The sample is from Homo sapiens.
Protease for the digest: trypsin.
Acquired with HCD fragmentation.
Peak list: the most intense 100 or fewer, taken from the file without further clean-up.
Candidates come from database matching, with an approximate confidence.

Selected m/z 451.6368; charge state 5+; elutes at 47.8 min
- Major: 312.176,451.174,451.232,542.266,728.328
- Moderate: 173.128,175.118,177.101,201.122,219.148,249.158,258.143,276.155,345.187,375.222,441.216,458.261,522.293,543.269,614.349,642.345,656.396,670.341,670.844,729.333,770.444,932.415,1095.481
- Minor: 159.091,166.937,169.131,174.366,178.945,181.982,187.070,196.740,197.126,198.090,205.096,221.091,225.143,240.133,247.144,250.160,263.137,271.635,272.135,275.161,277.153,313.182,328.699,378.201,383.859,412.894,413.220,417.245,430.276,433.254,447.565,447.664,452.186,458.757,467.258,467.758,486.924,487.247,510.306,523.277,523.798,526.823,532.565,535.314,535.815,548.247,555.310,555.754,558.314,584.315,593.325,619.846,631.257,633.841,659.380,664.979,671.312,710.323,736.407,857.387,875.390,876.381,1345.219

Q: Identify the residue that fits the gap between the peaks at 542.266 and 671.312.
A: The gap amounts to 129.046; the matching residue is glutamate (E) at residue mass 129.043.

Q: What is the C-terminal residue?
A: R = arginine.

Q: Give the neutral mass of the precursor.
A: 2253.148 Da = 5 × (m/z − 1.00728).

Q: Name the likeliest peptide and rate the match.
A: {"ISTRLPSKYLYGFGETEHR": 0.99}

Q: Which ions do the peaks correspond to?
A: a2 173.128, y1 175.118, b2 201.122, y4(2+) 271.635, y4(2+) M+1 272.135, y2 312.176, int. PSK 313.182, int. STR 345.187, a4 430.276, y3 441.216, b4 458.261, b9(2+) 523.798, y4 542.266, y4 M+1 543.269, y9(2+) 548.247, y5 671.312, y6-H2O 710.323, y6 728.328, y6 M+1 729.333, y7-H2O 857.387, y7 875.390, y8 932.415, y9 1095.481

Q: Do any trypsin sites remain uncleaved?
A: missed=2; after R4 and K8.